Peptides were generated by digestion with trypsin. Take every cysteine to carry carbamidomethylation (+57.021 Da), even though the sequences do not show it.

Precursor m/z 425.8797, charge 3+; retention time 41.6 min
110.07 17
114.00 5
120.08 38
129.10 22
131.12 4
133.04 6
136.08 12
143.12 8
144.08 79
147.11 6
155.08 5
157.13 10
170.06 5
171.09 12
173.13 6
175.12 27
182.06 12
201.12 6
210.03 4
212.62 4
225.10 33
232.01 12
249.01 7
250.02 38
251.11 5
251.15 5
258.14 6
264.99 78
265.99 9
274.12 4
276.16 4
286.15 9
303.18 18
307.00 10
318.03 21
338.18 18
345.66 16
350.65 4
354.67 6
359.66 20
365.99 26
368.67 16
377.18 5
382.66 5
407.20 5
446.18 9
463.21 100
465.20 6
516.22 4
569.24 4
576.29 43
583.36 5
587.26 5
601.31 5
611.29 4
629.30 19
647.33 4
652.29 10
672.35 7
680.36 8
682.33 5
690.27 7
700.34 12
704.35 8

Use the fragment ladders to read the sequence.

Precursor m/z 425.8797 at 3+ works out to 1274.617 Da neutral mass.

Start at 19.018 (water plus a proton) and follow the y series from the C-terminus:
y1 175.12: +156.10 = R
y2 303.18: +128.06 = Q
y3 463.21: +160.03 = C(+57.02)
y4 576.29: +113.08 = L/I
y5 647.33: +71.04 = A
y6 704.35: +57.02 = G
MH+ minus the last y ion: 571.27 = an unread stretch

b ladder from the N-terminus, baseline proton = 1.007:
b2 225.10: +224.09 = tentatively H + S, order unknown
b3 338.18: +113.08 = L/I
b? 629.30: +291.12 = tentatively Q + Y, order unknown
b? 700.34: +71.04 = A

Given the precursor mass, the b ion at 338.18 and the y ion at 704.35 break bonds that are 234.10 apart: tentatively A + Y, or F + S, or H + P, order unknown

Putting the steps together: [gap 224.09]L[gap 234.10]GALCQR. This is not a full sequence. Any L could be I.

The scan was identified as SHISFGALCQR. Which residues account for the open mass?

224.09: SH, 224.091 by calculation
234.10: SF, 234.100 by calculation
Whole peptide: calculated 1274.619 Da, measured 1274.617.

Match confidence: 99%
Annotated peaks: 463.21 (y3), 576.29 (y4), 120.08 (imm. F), 225.10 (b2), 175.12 (y1), 629.30 (b6), 303.18 (y2), 338.18 (b3), 110.07 (imm. H), 700.34 (b7), 446.18 (y3-17), 286.15 (y2-17), 704.35 (y6), 672.35 (a7), 133.04 (imm. C(cam)), 682.33 (b7-18), 601.31 (a6), 407.20 (b4-18), 647.33 (y5), 611.29 (b6-18)